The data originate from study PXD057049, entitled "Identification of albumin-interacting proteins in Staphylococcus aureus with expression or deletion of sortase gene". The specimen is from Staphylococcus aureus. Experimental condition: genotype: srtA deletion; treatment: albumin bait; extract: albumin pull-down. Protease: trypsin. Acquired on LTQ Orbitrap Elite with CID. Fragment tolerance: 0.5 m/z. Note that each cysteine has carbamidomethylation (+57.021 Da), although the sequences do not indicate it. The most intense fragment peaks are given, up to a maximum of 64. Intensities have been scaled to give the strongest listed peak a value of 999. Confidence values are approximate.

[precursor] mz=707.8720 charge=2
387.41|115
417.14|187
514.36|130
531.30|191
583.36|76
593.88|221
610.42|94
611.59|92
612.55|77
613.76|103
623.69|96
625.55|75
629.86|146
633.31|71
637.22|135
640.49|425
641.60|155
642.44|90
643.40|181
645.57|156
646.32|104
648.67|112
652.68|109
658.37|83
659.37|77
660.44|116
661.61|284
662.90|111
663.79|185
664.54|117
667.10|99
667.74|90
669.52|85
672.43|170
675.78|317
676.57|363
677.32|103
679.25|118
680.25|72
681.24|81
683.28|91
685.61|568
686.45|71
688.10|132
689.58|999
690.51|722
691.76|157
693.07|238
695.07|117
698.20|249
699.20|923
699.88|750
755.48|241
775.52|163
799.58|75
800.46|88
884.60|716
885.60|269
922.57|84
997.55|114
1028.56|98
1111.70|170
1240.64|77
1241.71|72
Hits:
1. VGM(+15.99)NIEDGPVLVR (99%)
Mods: oxidation on M3; Monoisotopic mass: 1413.7286 Da; Error: +0.6 ppm; Explained intensity: 34%; Bond coverage: 9 of 12; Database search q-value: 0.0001
Matched peaks:
mz,ion
387.41,y3
514.36,b5-NH3
531.30,b5
583.36,y5
629.86,y11++
640.49,y6
641.60,y6 13C
643.40,b6-NH3
658.37,y12++
660.44,b6
699.20,prec-H2O++
755.48,y7
775.52,b7
884.60,y8
885.60,y8 13C
997.55,y9
1028.56,b10
1111.70,y10